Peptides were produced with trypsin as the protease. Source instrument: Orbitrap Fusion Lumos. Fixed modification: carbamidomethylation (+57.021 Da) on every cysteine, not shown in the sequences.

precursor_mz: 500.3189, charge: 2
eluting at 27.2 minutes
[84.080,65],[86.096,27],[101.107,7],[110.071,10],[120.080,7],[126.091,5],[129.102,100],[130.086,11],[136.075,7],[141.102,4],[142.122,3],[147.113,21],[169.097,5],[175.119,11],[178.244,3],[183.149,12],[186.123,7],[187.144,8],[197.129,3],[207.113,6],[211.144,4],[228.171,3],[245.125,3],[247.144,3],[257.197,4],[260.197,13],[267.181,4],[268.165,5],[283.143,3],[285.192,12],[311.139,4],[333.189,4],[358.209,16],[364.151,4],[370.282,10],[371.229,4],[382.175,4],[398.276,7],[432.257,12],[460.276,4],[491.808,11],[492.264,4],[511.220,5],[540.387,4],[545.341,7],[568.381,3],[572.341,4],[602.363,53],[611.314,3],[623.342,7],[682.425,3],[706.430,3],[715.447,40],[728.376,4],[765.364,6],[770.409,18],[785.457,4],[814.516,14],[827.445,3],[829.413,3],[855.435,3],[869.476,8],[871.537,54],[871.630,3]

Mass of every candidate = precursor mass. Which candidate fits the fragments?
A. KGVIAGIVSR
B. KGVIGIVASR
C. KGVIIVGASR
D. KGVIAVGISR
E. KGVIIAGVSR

It is B, KGVIGIVASR. A count of matched b and y ions gives 8 for A, 12 for B, 9 for C, 10 for D and 8 for E.

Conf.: 0.99
What each peak is: 84.080 [imm(K-NH3)]; 86.096 [imm(L/I)]; 101.107 [a1]; 169.097 [b2-NH3]; 175.119 [y1]; 186.123 [b2]; 245.125 [y2-NH3]; 257.197 [a3]; 267.181 [b3-H2O]; 268.165 [b3-NH3]; 285.192 [b3]; 333.189 [y3]; 370.282 [a4]; 371.229 [internal IVAS]; 398.276 [b4]; 432.257 [y4]; 491.808 [parent-NH3++]; 540.387 [a6]; 545.341 [y5]; 568.381 [b6]; 602.363 [y6]; 715.447 [y7]; 814.516 [y8]; 871.537 [y9]
Probably mixed in: KVFYAELK (2+, m/z 499.29): 147.113 [y1]; 228.171 [b2]; 260.197 [y2]; 460.276 [y4]; 623.342 [y5]; 770.409 [y6]; 869.476 [y7]